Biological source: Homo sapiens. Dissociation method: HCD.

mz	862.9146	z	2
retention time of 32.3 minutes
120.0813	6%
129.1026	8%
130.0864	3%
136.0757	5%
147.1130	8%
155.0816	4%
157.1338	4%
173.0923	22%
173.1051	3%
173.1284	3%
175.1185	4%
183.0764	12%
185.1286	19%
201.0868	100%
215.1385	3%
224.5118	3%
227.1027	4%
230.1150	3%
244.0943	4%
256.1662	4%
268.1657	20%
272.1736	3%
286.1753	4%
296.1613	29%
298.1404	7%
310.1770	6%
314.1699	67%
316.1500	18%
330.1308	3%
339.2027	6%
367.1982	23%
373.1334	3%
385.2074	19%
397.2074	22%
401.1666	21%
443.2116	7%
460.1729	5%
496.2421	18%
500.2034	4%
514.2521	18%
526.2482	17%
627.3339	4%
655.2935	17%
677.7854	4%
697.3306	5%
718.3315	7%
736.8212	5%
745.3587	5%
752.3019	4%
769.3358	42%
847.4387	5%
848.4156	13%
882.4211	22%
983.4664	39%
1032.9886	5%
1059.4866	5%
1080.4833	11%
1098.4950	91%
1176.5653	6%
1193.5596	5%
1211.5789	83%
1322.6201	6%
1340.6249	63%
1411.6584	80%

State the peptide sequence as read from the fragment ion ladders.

Precursor at m/z 862.9146 and 2+, hence neutral mass 1723.815 Da.

y series, read from the C-terminus, beginning at water plus a proton (19.018):
y1 147.1130: +128.0952 = K
y2 310.1770: +163.0640 = Y
y3 397.2074: +87.0304 = S
y4 526.2482: +129.0408 = E
y5 655.2935: +129.0453 = E
y6 769.3358: +114.0423 = N
y7 882.4211: +113.0853 = L/I
y8 983.4664: +101.0453 = T
y9 1098.4950: +115.0286 = D
y10 1211.5789: +113.0839 = L/I
y11 1340.6249: +129.0460 = E
y12 1411.6584: +71.0335 = A
Mass difference, last y ion to MH+: 313.16 = an unassigned stretch

The b-ion series, read from the N-terminus, with a start of 1.007 (one proton):
b2 201.0868: +200.0795 = a gap that could be A + E
b3 314.1699: +113.0831 = L/I
b4 385.2074: +71.0375 = A
b5 514.2521: +129.0447 = E
b6 627.3339: +113.0818 = L/I

Together the steps give <200.0795>LAELDTLNEESYK, with each open stretch written as its mass. Leu and Ile weigh the same, so both are written L.

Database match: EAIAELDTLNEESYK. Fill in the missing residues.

EA weighs 200.080, for the gap of 200.0795.
Its calculated mass is 1723.815 Da, and the precursor gives 1723.815.

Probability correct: 0.99
Fragment assignments: 129.10 y1-H2O | 130.09 y1-NH3 | 136.08 imm Y | 147.11 y1 | 157.13 int AI-CO | 173.09 a2 | 183.08 b2-H2O | 185.13 int AI | 201.09 b2 | 215.14 int TL | 244.09 int NE | 256.17 int AIA | 286.18 a3 | 296.16 b3-H2O | 310.18 y2 | 314.17 b3 | 367.20 b4-H2O | 373.13 int NEE | 385.21 b4 | 397.21 y3 | 496.24 b5-H2O | 514.25 b5 | 526.25 y4 | 627.33 b6 | 655.29 y5 | 697.33 y12-H2O^2+ | 752.30 y6-NH3 | 769.34 y6 | 882.42 y7 | 983.47 y8 | 1080.48 y9-H2O | 1098.50 y9 | 1193.56 y10-H2O | 1211.58 y10 | 1322.62 y11-H2O | 1340.62 y11 | 1411.66 y12